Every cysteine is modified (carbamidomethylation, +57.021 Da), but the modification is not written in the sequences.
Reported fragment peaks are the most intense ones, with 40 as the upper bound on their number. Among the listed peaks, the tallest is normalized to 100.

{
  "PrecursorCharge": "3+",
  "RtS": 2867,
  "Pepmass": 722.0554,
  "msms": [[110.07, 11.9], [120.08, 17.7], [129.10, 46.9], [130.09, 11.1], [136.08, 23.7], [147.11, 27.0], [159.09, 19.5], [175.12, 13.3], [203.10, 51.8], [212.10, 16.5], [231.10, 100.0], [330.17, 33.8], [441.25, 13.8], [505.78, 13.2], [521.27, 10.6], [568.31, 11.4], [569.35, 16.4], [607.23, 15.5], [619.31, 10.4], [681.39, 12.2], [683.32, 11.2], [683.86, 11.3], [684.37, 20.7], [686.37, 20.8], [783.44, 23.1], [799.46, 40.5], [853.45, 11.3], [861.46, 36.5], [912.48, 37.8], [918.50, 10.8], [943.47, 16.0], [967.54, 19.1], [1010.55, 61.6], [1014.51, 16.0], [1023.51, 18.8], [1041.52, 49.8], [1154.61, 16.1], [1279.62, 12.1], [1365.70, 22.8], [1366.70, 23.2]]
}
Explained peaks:
b2 231.10
b9 1010.55
a2 203.10
y8 1041.52
y1-H2O 129.10
b7 799.46
y7 912.48
y14^2+ 861.46
b3 330.17
y1 147.11
y11 isotope 1366.70
y6 783.44
y11 1365.70
b6 686.37
y5 684.37
y16^2+ 967.54
y8-H2O 1023.51
immonium F 120.08
int PN 212.10
y4 569.35
y9 1154.61
y3 441.25
b9^2+ 505.78
b15-H2O^2+ 853.45
y1-NH3 130.09
y8^2+ 521.27
Call: TEVIKDLPNIEEVDKFFK
Posterior probability: 0.99
Lower-ranked matches: none in contention
Mods: none; Precursor error: -0.9 ppm; Share of listed intensity explained: 80%; Backbone bonds with an ion: 13 of 17; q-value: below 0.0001; Measured neutral mass: 2163.144 Da

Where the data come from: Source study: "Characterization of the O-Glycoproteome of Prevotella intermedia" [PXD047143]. Species: Prevotella intermedia ATCC 25611 = DSM 20706. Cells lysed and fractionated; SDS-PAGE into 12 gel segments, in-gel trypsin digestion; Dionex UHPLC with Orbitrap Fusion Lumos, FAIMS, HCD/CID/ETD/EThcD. Experimental condition: strain: ATCC 25611. Protein cleavage by trypsin. Spectrometer: Orbitrap Fusion Lumos.